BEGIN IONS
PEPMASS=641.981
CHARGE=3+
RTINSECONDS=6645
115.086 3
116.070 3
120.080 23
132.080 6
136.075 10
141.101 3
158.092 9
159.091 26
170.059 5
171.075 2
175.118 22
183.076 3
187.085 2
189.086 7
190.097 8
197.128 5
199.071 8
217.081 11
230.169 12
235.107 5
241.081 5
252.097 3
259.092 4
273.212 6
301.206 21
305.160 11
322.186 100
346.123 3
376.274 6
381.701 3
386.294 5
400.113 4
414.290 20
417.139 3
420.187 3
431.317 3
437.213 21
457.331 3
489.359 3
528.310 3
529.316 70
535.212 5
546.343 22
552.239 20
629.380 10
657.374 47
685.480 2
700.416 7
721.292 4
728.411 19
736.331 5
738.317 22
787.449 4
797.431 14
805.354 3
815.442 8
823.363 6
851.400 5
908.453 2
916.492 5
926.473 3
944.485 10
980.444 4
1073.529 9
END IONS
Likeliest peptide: (tmt)-ALDQASEEIWN(deam)DFR
Confidence: 0.99
Molecular formula: C82[13C]4H127N20[15N]O29
Share of listed intensity explained: 82%
Backbone bonds with an ion: 13 of 13
Protein's organism: Homo sapiens
Precursor neutral mass: 1922.921 Da
Explained peaks: [(322.186, "y(2)"), (529.316, "b(3)"), (657.374, "b(4)"), (159.091, "Imm-W"), (120.080, "Imm-F"), (738.317, "y(5)"), (175.118, "y(1)"), (437.213, "y(3)"), (301.206, "b(1)"), (552.239, "y(4)"), (414.290, "b(2)"), (728.411, "b(5)"), (797.431, "b(6)-H2O"), (230.169, "tag ion"), (217.081, "internal SE"), (305.160, "y(2)-NH3"), (629.380, "a(4)"), (944.485, "b(7)"), (158.092, "y(1)-NH3"), (1073.529, "b(8)"), (815.442, "b(6)"), (199.071, "internal SE-H2O"), (189.086, "internal SE-CO"), (700.416, "a(5)"), (273.212, "a(1)"), (386.294, "a(2)"), (535.212, "y(4)-NH3"), (851.400, "y(6)"), (241.081, "internal EE-H2O"), (916.492, "a(7)"), (259.092, "internal EE"), (721.292, "y(5)-NH3"), (980.444, "y(7)"), (787.449, "a(6)"), (926.473, "b(7)-H2O"), (417.139, "internal WN(deam)D"), (420.187, "y(3)-NH3"), (346.123, "internal SEE")]

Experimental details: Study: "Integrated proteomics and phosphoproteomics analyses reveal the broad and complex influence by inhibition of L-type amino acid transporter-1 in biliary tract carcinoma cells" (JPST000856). Material from Homo sapiens was analysed. Recorded for this sample: strain: KKU-100; material: biliary tract cancer cells; extract: whole proteome. The peptides result from digestion with trypsin. Measured on Q Exactive.